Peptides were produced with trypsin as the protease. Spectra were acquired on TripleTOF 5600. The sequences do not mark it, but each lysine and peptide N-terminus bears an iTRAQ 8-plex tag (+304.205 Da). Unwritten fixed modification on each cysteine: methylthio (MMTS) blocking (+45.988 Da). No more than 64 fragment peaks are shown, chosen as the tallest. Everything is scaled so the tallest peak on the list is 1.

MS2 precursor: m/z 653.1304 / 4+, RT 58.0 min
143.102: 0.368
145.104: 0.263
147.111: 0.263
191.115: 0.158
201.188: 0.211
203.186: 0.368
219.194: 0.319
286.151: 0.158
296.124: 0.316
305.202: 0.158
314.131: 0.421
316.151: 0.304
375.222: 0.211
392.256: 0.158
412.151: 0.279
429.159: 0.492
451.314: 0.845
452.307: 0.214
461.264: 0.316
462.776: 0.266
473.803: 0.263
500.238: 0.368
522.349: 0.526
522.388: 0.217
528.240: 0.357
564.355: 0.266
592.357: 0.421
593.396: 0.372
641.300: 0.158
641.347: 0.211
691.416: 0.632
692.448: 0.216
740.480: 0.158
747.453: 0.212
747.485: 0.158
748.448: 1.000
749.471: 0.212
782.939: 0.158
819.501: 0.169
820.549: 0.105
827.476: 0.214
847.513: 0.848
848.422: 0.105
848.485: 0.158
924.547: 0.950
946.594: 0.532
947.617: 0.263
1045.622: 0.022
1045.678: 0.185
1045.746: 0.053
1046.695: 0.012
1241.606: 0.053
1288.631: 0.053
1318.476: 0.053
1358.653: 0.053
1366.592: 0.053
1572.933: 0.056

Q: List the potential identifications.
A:
* SSLVGVVVPDTDVLPSFAAK [99%]

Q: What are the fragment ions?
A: 451.314 (y(1) +K); 522.349 (y(2) +A); 593.396 (y(3) +A); 924.547 (y(6) +PSF); 462.776 (y(6)^2); 782.939 (y(12)^2); 592.357 (b(3) +SSL); 691.416 (b(4) +V); 748.448 (b(5) +G); 847.513 (b(6) +V); 946.594 (b(7) +V); 461.264 (b(2)-H2O); 564.355 (a(3)); 296.124 (PDT-H2O internal); 314.131 (PDT internal); 316.151 (TDV internal); 429.159 (PDTD internal)

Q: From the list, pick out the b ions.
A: b3, b4, b5, b6 and b7.

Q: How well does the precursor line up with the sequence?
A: m/z calculated: 653.1307. Resulting error: -0.5 ppm.

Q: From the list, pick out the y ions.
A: y1, y2, y3, y6 and y12.

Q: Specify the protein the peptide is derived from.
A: Long-chain-fatty-acid--CoA ligase 5 (ACSL5, Q9ULC5), residues 580 to 599.